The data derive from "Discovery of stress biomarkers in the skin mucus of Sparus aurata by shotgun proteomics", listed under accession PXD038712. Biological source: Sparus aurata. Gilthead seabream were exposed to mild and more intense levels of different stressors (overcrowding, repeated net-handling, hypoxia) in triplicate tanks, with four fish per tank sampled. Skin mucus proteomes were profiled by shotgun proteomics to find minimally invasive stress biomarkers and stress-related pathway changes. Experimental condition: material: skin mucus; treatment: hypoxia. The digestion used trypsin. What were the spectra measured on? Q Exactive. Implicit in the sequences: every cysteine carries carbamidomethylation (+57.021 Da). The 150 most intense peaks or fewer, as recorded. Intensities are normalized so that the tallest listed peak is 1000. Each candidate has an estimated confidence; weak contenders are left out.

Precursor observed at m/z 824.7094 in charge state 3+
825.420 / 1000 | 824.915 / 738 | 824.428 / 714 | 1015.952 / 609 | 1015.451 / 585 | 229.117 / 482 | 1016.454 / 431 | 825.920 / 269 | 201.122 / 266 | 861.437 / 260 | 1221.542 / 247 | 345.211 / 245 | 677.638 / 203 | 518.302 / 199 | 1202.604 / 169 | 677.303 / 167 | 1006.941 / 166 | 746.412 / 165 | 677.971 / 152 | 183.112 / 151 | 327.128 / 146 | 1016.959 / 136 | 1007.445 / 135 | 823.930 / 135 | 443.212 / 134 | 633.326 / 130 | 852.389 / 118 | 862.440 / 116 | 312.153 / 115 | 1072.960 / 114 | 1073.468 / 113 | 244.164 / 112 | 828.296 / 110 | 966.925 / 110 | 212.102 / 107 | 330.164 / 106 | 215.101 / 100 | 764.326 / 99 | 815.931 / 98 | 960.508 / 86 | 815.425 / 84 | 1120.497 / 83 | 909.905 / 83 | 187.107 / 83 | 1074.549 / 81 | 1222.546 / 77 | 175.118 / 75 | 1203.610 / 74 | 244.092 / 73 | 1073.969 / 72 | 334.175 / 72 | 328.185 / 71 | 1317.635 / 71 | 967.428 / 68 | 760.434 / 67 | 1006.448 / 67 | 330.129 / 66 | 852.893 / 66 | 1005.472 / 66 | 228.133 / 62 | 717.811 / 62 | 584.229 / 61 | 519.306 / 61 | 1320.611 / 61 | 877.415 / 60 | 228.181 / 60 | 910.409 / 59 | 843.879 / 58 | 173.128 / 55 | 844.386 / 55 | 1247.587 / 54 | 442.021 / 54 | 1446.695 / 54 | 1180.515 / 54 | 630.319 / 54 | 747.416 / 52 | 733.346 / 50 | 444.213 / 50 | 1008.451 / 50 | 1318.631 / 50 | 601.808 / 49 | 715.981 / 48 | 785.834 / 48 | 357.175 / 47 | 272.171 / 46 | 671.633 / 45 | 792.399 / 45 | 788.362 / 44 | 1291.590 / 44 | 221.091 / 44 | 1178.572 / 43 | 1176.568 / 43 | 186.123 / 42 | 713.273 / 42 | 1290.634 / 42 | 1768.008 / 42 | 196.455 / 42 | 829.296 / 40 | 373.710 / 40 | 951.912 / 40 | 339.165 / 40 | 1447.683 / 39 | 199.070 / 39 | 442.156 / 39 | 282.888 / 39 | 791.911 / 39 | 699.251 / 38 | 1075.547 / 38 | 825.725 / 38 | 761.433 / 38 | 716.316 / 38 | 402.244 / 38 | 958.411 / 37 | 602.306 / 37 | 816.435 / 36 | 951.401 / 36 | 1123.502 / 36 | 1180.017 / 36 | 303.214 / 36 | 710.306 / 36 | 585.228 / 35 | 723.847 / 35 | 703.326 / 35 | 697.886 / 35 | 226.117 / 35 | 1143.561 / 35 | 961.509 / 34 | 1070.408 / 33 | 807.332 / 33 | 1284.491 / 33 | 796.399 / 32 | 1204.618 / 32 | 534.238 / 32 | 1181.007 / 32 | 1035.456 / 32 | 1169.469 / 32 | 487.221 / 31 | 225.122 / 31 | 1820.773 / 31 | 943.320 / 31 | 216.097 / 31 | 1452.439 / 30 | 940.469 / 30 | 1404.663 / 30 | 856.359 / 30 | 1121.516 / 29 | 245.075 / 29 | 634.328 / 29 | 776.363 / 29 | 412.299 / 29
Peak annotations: 303.214 [y2]; 518.302 [y4]; 633.326 [y5]; 746.412 [y6]; 373.710 [y6++]; 861.437 [y7]; 960.508 [y8]; 1074.549 [y9]; 1202.604 [y11]; 601.808 [y11++]; 1317.635 [y12]; 723.847 [y13++]; 788.362 [y14++]; 852.389 [y15++]; 909.905 [y16++]; 966.925 [y17++]; 1015.451 [y18++]; 1072.960 [y19++]; 1180.017 [y21++]; 229.117 [b2]; 328.185 [b3]; 443.212 [b4]; 843.879 [y15-NH3++]; 958.411 [y17-NH3++]; 1006.448 [y18-H2O++]; 1006.941 [y18-NH3++]; 201.122 [a2]; 187.107 [internal DV-CO]; 212.102 [internal PN]; 215.101 [internal DV]; 216.097 [internal SQ]; 244.092 [internal DQ]; 245.075 [internal ED]; 312.153 [internal VDP]; 327.128 [internal DPN]; 330.129 [internal DVD]; 442.156 [internal DPND]; 487.221 [internal DSQR]; 584.229 [internal PNDQE]; 713.273 [internal PNDQEE]; 444.213 [b4 M+1]; 519.306 [y4 M+1]; 585.228 [internal PNDQE M+1]; 602.306 [y11++ M+1]; 634.328 [y5 M+1]; 747.416 [y6 M+1]; 844.386 [y15-NH3++ M+1]; 852.893 [y15++ M+1]; 862.440 [y7 M+1]; 910.409 [y16++ M+1]; 961.509 [y8 M+1]; 967.428 [y17++ M+1]; 1007.445 [y18-NH3++ M+1]; 1015.952 [y18++ M+1]; 1016.454 [y18++ M+2]; 1016.959 [y18++ M+3]; 1073.468 [y19++ M+1]; 1073.969 [y19++ M+2]; 1075.547 [y9 M+1]; 1180.515 [y21++ M+1]; 1181.007 [y21++ M+2]; 1203.610 [y11 M+1]; 1204.618 [y11 M+2]; 1318.631 [y12 M+1]
Putative peptide: LDVDPNDQEEDGANVDLDSQRK (confident)
PTMs: none
Precursor mass error: +0.6 ppm
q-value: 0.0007
From protein: Proteasome 26S subunit, ATPase 3 (PSMC3, A0A671U207)
Species: Sparus aurata
Measured neutral mass: 2471.106 Da
Cleavage: one end was not made by the enzyme
Stretches of unproven order: G12-A13, S19-Q20, R21-K22